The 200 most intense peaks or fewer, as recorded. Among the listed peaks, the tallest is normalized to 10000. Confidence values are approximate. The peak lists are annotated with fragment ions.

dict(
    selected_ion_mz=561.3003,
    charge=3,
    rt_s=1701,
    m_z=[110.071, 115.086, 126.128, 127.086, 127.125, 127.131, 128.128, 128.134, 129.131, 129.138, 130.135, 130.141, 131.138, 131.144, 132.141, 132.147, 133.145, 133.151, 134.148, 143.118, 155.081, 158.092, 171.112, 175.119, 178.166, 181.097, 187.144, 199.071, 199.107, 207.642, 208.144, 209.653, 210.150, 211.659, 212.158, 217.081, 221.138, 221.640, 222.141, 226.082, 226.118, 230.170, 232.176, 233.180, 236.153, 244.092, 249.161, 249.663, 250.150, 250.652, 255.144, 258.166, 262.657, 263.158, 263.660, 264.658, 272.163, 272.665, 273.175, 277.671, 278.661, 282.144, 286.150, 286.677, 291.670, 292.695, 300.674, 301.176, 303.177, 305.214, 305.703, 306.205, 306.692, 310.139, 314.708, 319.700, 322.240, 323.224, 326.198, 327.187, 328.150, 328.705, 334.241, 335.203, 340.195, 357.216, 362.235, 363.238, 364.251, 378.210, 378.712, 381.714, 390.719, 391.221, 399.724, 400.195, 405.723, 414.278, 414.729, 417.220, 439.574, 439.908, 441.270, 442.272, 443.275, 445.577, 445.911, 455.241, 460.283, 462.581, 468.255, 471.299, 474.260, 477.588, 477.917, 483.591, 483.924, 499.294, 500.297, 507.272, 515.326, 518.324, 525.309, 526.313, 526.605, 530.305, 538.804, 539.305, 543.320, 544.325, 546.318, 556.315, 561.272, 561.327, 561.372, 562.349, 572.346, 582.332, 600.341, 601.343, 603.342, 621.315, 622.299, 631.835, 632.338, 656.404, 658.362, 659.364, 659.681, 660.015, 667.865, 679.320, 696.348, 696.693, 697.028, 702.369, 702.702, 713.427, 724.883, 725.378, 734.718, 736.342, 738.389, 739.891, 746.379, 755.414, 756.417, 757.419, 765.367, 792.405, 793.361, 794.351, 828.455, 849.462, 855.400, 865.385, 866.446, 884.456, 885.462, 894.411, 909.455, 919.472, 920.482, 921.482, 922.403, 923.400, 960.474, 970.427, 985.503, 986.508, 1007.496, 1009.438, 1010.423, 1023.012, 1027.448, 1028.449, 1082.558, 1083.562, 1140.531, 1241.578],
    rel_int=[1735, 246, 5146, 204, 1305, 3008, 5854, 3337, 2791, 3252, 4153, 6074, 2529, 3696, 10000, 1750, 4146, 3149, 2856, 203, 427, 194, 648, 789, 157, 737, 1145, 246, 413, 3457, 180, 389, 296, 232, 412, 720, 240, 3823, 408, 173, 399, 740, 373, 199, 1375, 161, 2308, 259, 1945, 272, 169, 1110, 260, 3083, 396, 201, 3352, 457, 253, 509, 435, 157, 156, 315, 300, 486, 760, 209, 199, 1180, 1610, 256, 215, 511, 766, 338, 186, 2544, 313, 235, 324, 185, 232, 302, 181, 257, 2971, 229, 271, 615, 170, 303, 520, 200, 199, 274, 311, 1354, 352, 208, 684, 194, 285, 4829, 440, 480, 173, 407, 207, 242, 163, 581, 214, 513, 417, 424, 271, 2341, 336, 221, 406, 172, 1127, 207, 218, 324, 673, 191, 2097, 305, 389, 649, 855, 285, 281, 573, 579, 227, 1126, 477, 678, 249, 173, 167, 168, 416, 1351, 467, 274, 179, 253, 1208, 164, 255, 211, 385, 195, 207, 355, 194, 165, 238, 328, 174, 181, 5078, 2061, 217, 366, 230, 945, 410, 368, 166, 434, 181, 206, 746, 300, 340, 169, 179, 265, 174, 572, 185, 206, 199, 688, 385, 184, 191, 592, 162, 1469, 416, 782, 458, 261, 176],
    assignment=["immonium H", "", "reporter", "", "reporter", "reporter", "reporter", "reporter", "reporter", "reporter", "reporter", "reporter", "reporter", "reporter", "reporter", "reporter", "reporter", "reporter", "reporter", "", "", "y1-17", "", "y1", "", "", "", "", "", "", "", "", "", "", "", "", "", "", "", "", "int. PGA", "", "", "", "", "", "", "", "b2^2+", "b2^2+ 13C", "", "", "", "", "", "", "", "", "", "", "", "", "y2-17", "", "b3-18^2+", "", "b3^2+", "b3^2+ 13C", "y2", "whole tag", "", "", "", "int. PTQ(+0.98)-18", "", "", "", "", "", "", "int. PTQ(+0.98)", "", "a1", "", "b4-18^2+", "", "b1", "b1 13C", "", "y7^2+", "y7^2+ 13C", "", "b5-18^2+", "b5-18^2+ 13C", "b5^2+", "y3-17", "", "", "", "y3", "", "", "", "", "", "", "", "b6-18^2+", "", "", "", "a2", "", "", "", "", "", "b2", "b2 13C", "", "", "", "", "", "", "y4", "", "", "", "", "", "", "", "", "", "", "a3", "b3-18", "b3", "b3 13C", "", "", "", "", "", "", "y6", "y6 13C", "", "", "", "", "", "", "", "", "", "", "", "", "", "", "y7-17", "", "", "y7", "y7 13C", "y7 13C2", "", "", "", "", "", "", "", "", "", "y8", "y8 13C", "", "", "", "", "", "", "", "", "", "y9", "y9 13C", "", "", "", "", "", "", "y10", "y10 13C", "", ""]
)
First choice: (+304.21)-GHTPTQ(+0.98)PGALNQR (99%)
Formula: C65[13C]7H117N21[15N]2O23 | Mass error: -4.6 ppm | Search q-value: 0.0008 | Taxon: Homo sapiens | Observed mass: 1680.879 Da | Stretches of unproven order: G8-A9

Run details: Sampled organism(s): Homo sapiens. Peptides were produced with trypsin as the protease. Tandem mass spectra were obtained on Orbitrap Exploris 480 by means of HCD fragmentation.